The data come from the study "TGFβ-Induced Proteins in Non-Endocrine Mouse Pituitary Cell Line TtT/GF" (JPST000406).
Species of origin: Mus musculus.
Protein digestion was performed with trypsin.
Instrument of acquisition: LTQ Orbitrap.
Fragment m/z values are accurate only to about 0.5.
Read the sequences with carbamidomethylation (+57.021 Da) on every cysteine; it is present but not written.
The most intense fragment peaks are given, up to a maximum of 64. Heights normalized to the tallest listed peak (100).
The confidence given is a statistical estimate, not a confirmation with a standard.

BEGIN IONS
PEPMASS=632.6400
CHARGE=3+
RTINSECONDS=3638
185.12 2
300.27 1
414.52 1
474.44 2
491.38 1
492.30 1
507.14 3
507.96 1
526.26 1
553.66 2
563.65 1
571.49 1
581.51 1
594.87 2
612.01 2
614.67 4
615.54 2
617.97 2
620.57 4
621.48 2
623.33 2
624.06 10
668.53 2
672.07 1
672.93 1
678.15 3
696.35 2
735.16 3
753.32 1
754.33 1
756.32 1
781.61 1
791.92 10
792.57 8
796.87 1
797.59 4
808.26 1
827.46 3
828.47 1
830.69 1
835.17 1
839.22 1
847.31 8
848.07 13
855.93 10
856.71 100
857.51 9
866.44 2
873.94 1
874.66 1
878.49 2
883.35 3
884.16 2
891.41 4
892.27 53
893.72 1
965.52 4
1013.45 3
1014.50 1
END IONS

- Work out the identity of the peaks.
  696.35  y5
827.46  y6 +M
1013.45  y7 +W
507.14  y7(2+)
620.57  y9(2+) +LL
735.16  y11(2+) +ND
791.92  y12(2+) +N
856.71  y13(2+) +E
892.27  y14(2+) +A
847.31  y13-H2O(2+)
828.47  y6 iso1
1014.50  y7 iso1

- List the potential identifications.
  IAENNDLLWMDYHQK(+6.02)
Match probability: 0.99